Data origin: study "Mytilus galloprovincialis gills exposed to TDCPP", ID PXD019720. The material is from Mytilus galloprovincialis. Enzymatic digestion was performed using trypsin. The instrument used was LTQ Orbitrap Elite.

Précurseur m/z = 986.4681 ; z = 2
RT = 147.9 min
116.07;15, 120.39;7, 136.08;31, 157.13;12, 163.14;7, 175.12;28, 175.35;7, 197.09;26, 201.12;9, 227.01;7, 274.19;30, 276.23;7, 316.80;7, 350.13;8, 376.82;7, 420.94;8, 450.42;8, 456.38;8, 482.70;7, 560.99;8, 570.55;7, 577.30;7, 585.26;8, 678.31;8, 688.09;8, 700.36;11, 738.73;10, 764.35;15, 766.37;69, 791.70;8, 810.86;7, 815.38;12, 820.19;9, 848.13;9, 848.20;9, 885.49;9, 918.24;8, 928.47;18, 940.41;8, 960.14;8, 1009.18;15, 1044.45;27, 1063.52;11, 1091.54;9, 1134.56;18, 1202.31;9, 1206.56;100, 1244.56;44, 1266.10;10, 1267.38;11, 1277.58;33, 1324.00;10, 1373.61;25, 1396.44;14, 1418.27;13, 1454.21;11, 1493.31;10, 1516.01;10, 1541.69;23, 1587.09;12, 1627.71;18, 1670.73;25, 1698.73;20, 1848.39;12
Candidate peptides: {"[+42.0106]-TAIDRESIYDAYEEVR": "99%"}
PTMs: acetylation on the N-terminus; Molecular formula: C85H130N22O32; Calculated monoisotopic mass: 1970.9222 Da; Explained intensity: 54%; Backbone bonds with an ion: 9 of 15; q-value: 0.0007; Stretches of unproven order: T1-R5, Y12-E14
Interpreted peaks: 175.12 (y1), 274.19 (y2), 766.37 (y6), 1044.45 (y8), 1244.56 (y10), 1373.61 (y11), 815.38 (b7), 928.47 (b8), 1091.54 (b9), 1206.56 (b10), 1277.58 (b11), 1698.73 (b14), 678.31 (y5-NH3), 1627.71 (y13-NH3), 197.09 (b2-H2O), 116.07 (a1), 201.12 (internal-SI), 350.13 (internal-YDA), 136.08 (imm(Y))